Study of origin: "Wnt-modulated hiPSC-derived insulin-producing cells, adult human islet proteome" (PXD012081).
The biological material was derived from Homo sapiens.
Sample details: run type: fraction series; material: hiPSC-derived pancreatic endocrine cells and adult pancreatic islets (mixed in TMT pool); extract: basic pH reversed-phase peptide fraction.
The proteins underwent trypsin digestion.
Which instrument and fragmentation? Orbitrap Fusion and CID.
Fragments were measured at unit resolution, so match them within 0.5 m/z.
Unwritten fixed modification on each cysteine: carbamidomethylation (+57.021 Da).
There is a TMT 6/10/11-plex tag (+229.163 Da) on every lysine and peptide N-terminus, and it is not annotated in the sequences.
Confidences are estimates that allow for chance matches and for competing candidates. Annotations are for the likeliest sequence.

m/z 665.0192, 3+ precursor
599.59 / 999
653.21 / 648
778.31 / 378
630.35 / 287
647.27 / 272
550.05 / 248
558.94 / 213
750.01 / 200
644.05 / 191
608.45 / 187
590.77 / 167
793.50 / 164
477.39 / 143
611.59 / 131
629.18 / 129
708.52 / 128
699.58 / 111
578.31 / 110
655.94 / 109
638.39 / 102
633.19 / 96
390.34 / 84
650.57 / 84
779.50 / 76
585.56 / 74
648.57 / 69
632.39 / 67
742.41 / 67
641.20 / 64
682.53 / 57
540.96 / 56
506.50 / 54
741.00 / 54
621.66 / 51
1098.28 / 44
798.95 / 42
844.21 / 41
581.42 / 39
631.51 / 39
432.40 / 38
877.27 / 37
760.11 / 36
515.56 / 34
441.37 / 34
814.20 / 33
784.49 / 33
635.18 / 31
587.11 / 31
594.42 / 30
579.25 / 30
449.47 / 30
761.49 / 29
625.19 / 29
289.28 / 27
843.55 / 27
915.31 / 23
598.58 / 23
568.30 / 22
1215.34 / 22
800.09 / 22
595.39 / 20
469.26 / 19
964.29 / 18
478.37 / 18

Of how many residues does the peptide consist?
Length: 17 residues.

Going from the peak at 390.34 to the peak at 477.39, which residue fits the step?
The gap amounts to 87.05; the matching residue is serine (S) at residue mass 87.03.

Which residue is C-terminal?
It is arginine (R).

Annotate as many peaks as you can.
289.28 (y(2)) | 390.34 (y(3)) | 432.40 (b(2)) | 477.39 (y(4)) | 478.37 (y(4) 13C) | 550.05 (b(9)-H2O 2+) | 558.94 (b(9) 2+) | 578.31 (y(5)) | 579.25 (y(5) 13C) | 590.77 (y(11) 2+) | 599.59 (b(10)-H2O 2+) | 608.45 (b(10) 2+) | 630.35 (b(4)) | 631.51 (b(4) 13C) | 647.27 (y(6)-H2O) | 655.94 (b(11)-H2O 2+) | 682.53 (y(13) 2+) | 699.58 (b(12)-H2O 2+ or a(5)) | 708.52 (b(12) 2+) | 750.01 (b(13)-H2O 2+) | 761.49 (y(7)-NH3) | 778.31 (y(7)) | 779.50 (y(7) 13C) | 793.50 (b(14)-H2O 2+)

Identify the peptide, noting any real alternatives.
* TTPTPSTNSVLSTSTNR (confidence 99%)